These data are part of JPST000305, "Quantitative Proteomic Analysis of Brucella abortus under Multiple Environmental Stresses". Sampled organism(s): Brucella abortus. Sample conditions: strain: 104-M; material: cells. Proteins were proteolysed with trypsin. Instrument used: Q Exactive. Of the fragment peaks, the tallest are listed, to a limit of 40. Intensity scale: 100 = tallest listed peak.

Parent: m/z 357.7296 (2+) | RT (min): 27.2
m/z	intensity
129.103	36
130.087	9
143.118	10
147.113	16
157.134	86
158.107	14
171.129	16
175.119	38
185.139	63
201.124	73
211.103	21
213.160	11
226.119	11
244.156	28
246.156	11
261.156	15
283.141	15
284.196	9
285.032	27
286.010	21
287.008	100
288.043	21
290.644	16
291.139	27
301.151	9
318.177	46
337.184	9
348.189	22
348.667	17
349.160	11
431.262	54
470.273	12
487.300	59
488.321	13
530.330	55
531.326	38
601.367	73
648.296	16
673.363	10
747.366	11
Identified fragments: 129.10 [y1-H2O], 130.09 [y1-NH3], 147.11 [y1], 157.13 [a2], 261.16 [y2], 284.20 [b3], 301.15 [y3-NH3], 318.18 [y3], 431.26 [y4], 530.33 [y5], 601.37 [y6]
Sequence: IAVLGNK (confidence 0.99)
Elemental formula: C32H59N9O9
Calculated monoisotopic mass: 713.4436 Da
Backbone bonds with an ion: 6 of 6
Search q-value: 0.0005
Species: Brucella abortus
Precursor neutral mass: 713.445 Da
Order not shown by the fragments: none